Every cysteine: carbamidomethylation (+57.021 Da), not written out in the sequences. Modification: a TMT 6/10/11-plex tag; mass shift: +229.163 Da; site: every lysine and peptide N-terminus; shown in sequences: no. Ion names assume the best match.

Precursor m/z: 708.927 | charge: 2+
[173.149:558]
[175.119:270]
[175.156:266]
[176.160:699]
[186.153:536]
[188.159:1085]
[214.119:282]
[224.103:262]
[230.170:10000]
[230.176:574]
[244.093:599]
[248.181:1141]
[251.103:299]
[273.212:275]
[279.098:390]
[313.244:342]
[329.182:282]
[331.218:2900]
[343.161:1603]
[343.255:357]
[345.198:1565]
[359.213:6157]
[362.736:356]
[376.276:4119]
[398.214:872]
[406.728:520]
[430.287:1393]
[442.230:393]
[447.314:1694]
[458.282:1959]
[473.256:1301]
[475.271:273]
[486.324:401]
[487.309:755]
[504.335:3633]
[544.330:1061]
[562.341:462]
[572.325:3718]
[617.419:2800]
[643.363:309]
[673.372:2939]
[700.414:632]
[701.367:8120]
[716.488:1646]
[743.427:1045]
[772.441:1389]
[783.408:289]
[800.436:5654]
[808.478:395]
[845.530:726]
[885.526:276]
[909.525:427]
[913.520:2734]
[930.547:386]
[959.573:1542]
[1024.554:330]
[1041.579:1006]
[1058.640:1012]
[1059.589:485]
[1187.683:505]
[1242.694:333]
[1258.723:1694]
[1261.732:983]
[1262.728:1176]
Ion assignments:
m/z 376.276: y1 +K
m/z 504.335: y2 +Q
m/z 617.419: y3 +I
m/z 716.488: y4 +V
m/z 845.530: y5 +E
m/z 959.573: y6 +N
m/z 1058.640: y7 +V
m/z 359.213: b1 +E
m/z 458.282: b2 +V
m/z 572.325: b3 +N
m/z 701.367: b4 +E
m/z 800.436: b5 +V
m/z 913.520: b6 +I
m/z 1041.579: b7 +Q
m/z 486.324: y2-H2O
m/z 487.309: y2-NH3
m/z 783.408: b5-NH3
m/z 1024.554: b7-NH3
m/z 331.218: a1
m/z 430.287: a2
m/z 544.330: a3
m/z 673.372: a4
m/z 772.441: a5
m/z 885.526: a6
m/z 700.414: precursor-NH3^2+
m/z 214.119: internal-VN
m/z 244.093: internal-NE
m/z 343.161: internal-VNE
m/z 442.230: internal-VNEV
m/z 230.170: intact tag
Peptide: EVNEVIQK
Estimated confidence: firm, 99%
Intensity explained: 76%
Cleavages seen: 7 of 7
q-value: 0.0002

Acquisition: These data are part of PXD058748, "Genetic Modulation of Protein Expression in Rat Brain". Sample: Rattus norvegicus. The sample: material: whole brain. The peptides result from digestion with trypsin. Mass spectrometer: Orbitrap Fusion. Fragmentation method: HCD.